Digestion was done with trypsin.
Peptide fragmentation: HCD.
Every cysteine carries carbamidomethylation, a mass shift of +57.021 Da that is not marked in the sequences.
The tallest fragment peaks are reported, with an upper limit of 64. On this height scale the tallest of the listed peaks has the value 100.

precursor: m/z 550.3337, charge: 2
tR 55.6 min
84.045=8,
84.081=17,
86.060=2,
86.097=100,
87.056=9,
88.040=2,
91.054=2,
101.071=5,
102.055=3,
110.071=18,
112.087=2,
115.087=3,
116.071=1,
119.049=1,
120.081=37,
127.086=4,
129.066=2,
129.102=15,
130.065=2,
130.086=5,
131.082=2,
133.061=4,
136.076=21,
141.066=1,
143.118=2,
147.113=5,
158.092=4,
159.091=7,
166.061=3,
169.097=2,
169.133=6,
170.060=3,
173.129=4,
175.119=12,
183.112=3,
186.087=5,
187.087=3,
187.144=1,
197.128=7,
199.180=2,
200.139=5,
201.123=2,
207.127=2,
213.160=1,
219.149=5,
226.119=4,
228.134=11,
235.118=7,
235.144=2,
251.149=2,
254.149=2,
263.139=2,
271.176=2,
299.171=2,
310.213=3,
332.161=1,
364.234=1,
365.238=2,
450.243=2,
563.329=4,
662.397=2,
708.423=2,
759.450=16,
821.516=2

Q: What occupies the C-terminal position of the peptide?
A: Arginine, symbol R.

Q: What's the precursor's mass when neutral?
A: 1098.653 Da. Working: subtract the proton mass 1.00728 from the m/z, then multiply by 2.

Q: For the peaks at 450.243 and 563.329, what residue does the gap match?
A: The residue matching the gap of 113.086 is leucine or isoleucine (L/I), residue mass 113.084.

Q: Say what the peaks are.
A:
Imm-Q-NH3: 84.045
Imm-L/I: 86.097
a2: 87.056
Imm-Q: 101.071
Imm-R-NH3: 112.087
Imm-F: 120.081
y1-NH3: 158.092
internal PV-CO: 169.133
y1: 175.119
internal PV: 197.128
a3: 200.139
internal VL: 213.160
b3: 228.134
internal IPV: 310.213
y3: 450.243
y4: 563.329
y5: 662.397
y6: 759.450

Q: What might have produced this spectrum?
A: GGIIPVLFQR - 99%